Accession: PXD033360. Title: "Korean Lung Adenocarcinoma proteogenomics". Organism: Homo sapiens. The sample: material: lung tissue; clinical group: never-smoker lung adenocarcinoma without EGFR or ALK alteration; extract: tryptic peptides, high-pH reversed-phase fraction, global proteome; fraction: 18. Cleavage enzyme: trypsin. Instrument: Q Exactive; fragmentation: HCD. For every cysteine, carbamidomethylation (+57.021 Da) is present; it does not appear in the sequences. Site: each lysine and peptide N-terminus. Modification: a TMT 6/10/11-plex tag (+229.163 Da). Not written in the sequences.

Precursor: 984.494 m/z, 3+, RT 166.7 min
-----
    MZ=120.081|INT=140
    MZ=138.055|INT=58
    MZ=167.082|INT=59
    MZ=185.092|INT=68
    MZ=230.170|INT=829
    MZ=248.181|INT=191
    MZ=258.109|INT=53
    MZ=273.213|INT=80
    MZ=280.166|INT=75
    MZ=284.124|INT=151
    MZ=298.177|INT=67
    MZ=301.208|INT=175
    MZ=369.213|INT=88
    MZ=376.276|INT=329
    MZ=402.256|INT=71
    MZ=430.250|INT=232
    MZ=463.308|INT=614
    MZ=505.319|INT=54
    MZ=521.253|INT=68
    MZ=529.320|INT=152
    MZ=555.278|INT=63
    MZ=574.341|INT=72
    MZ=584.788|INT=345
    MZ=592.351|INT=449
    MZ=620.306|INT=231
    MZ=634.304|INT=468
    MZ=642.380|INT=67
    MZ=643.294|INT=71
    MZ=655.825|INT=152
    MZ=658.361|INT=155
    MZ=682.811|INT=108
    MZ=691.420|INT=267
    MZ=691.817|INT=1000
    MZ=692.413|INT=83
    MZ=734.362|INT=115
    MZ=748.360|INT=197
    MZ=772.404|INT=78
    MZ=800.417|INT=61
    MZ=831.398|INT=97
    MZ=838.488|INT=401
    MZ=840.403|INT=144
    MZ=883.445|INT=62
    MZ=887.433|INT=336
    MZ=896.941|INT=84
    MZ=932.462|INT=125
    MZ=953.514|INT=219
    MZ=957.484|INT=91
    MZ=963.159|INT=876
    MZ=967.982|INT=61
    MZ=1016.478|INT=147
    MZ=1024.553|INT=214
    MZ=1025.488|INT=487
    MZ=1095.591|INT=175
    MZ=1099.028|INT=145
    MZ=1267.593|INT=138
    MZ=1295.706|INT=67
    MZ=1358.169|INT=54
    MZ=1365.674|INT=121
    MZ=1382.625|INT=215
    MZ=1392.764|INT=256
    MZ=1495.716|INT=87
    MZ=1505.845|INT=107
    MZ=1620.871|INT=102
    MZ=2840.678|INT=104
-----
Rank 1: AEVENDEM(+15.99)PADLPSLAADFVESK
P(correct): 0.90
Not ruled out: AEVENDEMP(+15.99)ADLPSLAADFVESK (confidence 0.10)
Localization is not certain.
Mods: oxidation on M8; Formula: C122[13C]8H205N27[15N]2O46S; Backbone bonds with an ion: 19 of 22; Protein's organism: Homo sapiens; Precursor neutral mass: 2950.460 Da
Ion assignments (first sequence):
mz,ion
120.081,immonium F
230.170,tag ion
258.109,internal AAD
273.213,a(1)
280.166,internal LPS-H2O
284.124,internal PAD
298.177,internal LPS
301.208,b(1)
369.213,internal PSLA
376.276,y(1)
402.256,a(2)
430.250,b(2)
463.308,y(2)
529.320,b(3)
555.278,internal PSLAAD
574.341,y(3)-H2O
592.351,y(3)
658.361,b(4)
691.420,y(4)
772.404,b(5)
838.488,y(5)
887.433,b(6)
953.514,y(6)
963.159,precursor-CH4SO+++
1016.478,b(7)
1024.553,y(7)
1095.591,y(8)
1295.706,y(10)
1382.625,b(11)-CH4SO
1392.764,y(11)
1495.716,b(12)-CH4SO
1505.845,y(12)
1620.871,y(13)